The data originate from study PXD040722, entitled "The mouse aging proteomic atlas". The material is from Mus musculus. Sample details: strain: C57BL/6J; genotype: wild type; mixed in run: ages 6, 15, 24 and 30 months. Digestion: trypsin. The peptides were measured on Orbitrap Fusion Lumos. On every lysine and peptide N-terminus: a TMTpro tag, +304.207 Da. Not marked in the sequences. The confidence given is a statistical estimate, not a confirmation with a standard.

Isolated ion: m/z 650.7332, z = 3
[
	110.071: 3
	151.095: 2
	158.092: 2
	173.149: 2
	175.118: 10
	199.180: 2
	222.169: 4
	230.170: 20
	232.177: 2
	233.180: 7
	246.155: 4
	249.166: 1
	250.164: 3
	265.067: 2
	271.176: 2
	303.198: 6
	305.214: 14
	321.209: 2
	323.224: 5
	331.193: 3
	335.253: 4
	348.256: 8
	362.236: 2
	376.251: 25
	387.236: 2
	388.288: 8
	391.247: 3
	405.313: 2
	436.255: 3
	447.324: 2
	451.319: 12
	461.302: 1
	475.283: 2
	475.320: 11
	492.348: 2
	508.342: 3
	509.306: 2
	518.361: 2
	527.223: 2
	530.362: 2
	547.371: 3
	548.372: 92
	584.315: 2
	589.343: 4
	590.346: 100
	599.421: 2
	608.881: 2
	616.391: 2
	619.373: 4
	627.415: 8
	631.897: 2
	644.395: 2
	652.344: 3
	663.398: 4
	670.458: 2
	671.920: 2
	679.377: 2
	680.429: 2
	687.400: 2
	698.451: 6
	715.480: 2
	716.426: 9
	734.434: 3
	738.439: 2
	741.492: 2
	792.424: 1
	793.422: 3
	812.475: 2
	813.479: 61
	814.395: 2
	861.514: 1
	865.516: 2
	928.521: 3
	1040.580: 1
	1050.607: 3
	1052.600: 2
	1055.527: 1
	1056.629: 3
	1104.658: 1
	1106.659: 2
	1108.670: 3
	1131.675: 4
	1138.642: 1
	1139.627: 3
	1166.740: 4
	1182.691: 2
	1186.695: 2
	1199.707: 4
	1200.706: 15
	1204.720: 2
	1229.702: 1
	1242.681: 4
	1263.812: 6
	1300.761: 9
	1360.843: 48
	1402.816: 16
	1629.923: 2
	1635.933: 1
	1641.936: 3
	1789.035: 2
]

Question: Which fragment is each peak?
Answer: 305.214 [whole tag]; 348.256 [a1]; 376.251 [b1]; 447.324 [a2]; 451.319 [y1]; 475.320 [b2]; 530.362 [y2-H2O]; 548.372 [y2]; 590.346 [b3]; 608.881 [b6^2]; 619.373 [internal KAD]; 627.415 [internal PPK]; 644.395 [b7^2]; 663.398 [y3]; 671.920 [y7-H2O^2]; 687.400 [b4]; 698.451 [internal PPKA]; 716.426 [y4-H2O]; 734.434 [y4]; 738.439 [y8^2]; 813.479 [internal PPKAD]; 1166.740 [y5]; 1360.843 [y7]; 1402.816 [b8]

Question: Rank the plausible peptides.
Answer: AVDPPKADPK
Match confidence: confident, 99%
Runners-up: none in contention